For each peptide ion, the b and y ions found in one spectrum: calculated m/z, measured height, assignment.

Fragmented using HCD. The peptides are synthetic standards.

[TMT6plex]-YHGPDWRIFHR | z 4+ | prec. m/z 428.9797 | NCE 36
<pre>
175.119;589 y1,
265.650;450 b2(2+),
294.161;110 b3(2+),
312.178;80 y2,
342.687;20 b4(2+),
364.719;40 y5(2+),
376.202;50 y8(3+),
381.196;10 b7(3+),
393.234;789 b1,
400.200;140 b5(2+),
440.895;20 y10(3+),
457.759;999 y6(2+),
459.246;130 y3,
515.273;200 y7(2+),
530.292;170 b2,
563.799;130 y8(2+),
571.291;50 b7(2+),
572.330;180 y4,
587.314;160 b3,
592.310;210 y9(2+),
627.833;10 b8(2+),
660.839;20 y10(2+),
701.367;30 b9(2+),
799.394;40 b5
</pre>

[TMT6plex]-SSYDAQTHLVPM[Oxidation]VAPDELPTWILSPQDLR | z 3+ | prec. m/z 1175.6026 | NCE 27
<pre>
288.203;90 y2,
560.267;220 b8(2+),
616.809;500 b9(2+),
628.341;80 y5,
663.364;20 y11(2+),
666.343;999 b10(2+),
682.325;60 b4,
715.373;90 y6,
788.387;50 b12(2+),
828.457;60 y7,
837.922;180 b13(2+),
841.941;60 y14(2+),
873.440;400 b14(2+),
925.986;40 y16(2+),
941.541;50 y8,
979.480;60 b16(2+),
982.468;60 b7,
1044.001;50 b17(2+),
1097.564;330 y19(2+),
1100.543;250 b18(2+),
1119.527;20 b8,
1147.099;30 y20(2+),
1232.611;50 b9,
1325.721;140 y11,
1331.679;290 b10,
1405.717;30 b23(2+),
1449.233;20 b24(2+),
1619.302;30 b27(2+),
1779.928;80 y15
</pre>

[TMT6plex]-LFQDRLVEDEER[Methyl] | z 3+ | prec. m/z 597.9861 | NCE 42
<pre>
189.135;999 y1,
318.177;889 y2,
343.254;859 b1,
445.258;150 b5(2+),
447.220;410 y3,
490.323;470 b2,
501.800;40 b6(2+),
530.275;390 y8(2+),
551.335;40 b7(2+),
562.247;120 y4,
587.789;20 y9(2+),
615.856;60 b8(2+),
618.381;200 b3,
651.818;20 y10(2+),
673.369;320 b9(2+),
691.289;140 y5,
725.352;120 y11(2+),
733.408;360 b4,
737.891;70 b10(2+),
790.358;150 y6,
802.412;50 b11(2+),
903.442;110 y7
</pre>

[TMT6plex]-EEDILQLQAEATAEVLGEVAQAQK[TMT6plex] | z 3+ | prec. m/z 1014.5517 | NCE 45
<pre>
352.219;30 y4(2+),
359.213;90 b1,
376.276;350 y1,
488.255;70 b2,
504.334;230 y2,
575.371;330 y3,
603.282;829 b3,
703.430;140 y4,
716.366;999 b4,
774.467;230 y5,
829.450;779 b5,
873.536;100 y6,
957.509;999 b6,
1002.578;40 y7,
1059.600;150 y8,
1070.593;330 b7,
1172.684;60 y9,
1198.652;160 b8,
1269.689;70 b9,
1271.752;30 y10,
1398.731;60 b10
</pre>

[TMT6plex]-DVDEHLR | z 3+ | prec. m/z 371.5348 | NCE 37
<pre>
175.119;899 y1,
213.135;609 y3(2+),
288.203;999 y2,
345.197;889 b1,
425.262;300 y3,
444.266;310 b2,
554.305;100 y4,
559.292;739 b3,
669.331;80 y5,
688.335;90 b4
</pre>